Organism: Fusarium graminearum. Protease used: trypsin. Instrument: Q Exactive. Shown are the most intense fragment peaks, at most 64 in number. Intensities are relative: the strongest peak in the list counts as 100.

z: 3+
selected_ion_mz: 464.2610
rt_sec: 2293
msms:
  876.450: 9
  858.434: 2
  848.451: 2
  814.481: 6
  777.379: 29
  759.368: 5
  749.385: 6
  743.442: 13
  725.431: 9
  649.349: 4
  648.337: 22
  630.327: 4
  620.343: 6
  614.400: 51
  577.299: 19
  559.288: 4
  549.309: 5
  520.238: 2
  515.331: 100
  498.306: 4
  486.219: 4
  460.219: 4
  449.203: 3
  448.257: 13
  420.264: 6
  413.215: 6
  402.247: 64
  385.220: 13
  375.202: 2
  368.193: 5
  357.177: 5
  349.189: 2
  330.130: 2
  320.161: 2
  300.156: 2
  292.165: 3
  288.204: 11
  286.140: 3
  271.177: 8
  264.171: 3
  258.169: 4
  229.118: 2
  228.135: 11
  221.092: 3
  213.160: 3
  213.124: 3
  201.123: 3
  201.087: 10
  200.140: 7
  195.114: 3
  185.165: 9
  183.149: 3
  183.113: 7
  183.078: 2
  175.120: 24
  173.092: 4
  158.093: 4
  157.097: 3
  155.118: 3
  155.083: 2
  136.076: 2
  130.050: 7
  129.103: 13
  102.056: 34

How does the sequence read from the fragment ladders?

The 3+ precursor ion, m/z 464.2610, has neutral mass 1389.761 Da.

y series, read from the C-terminus, beginning at water plus a proton (19.018):
y1 175.120: +156.102 = R
y2 288.204: +113.084 = L/I
y3 402.247: +114.043 = N
y4 515.331: +113.084 = L/I
y5 614.400: +99.069 = V
y6 743.442: +129.042 = E
y7 814.481: +71.039 = A
Gap between the last y ion and the whole peptide (MH+): 576.29 = a gap that this step does not resolve

Start at 1.007 (a proton) and follow the b series from the N-terminus:
b2 292.165: +291.158 = a gap that may be K + Y (this step gives no order)
b3 349.189: +57.024 = G
b4 448.257: +99.068 = V
b5 577.299: +129.042 = E
b6 648.337: +71.038 = A
b7 777.379: +129.042 = E
b8 876.450: +99.071 = V

Sequence with mass gaps: <gap 291.158>GVEAEVLNLR. Any L could be I.

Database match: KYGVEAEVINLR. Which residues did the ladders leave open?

Gap 291.158 -> KY (291.158)
The peptide's calculated mass is 1389.762 Da.

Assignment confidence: 99%
Peak identities: y1 175.120, y2 288.204, y3 402.247, y4 515.331, y4++ 258.169, y5 614.400, y6 743.442, y7 814.481, b2 292.165, b3 349.189, b4 448.257, b5 577.299, b6 648.337, b7 777.379, b8 876.450, y1-NH3 158.093, y2-NH3 271.177, y3-NH3 385.220, y4-NH3 498.306, y6-H2O 725.431, b5-H2O 559.288, b6-H2O 630.327, b7-H2O 759.368, b8-H2O 858.434, a2 264.171, a4 420.264, a5 549.309, a6 620.343, a7 749.385, a8 848.451, internal GV-CO 129.103, internal GV 157.097, internal EA-CO 173.092, internal EA-H2O 183.078, internal VI-CO 185.165, internal IN-CO 200.140, internal EA 201.087, internal VE-CO 201.123, internal VI 213.160, internal YG 221.092, internal IN 228.135, internal VE 229.118, internal GVE 286.140, internal VEA 300.156, internal YGV 320.161, internal EAE 330.130, internal GVEA 357.177, internal YGVE 449.203, immonium E 102.056, immonium Y 136.076